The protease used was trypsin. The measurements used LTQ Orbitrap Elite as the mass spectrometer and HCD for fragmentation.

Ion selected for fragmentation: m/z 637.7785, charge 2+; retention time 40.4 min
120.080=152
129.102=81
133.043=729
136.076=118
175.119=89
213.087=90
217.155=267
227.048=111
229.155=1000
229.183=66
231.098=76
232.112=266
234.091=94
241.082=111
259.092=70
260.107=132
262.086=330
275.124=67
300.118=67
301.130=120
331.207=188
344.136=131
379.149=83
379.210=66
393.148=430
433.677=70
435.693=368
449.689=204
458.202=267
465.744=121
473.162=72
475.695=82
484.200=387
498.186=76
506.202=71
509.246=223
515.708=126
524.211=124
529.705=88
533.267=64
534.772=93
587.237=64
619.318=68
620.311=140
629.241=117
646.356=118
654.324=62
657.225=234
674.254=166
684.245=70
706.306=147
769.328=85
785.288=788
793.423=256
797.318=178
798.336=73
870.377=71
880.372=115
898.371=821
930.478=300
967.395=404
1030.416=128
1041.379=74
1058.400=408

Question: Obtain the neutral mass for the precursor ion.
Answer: It is 1273.542 Da, since (m/z − 1.00728) × 2 gives that value.

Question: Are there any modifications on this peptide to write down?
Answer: Yes. On the peptide: carbamidomethylation on C2 and carbamidomethylation on C8.

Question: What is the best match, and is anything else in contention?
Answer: TC(cam)EEHQLC(cam)VV (good)

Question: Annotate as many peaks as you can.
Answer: b7+ at 898.37; b6+ at 785.29; immonium C(cam) at 133.04; b6++ at 393.15; b8+ at 1058.40; b2+ at 262.09; y2+ at 217.16; b5+ at 657.23; b7++ at 449.69; internal EEHQ at 524.21; a2+ at 234.09; b8++ at 529.71; b8-NH3+ at 1041.38; a7+ at 870.38; internal HQL at 379.21

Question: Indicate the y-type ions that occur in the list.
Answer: y2.

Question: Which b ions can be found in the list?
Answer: b2, b5, b6, b7 and b8.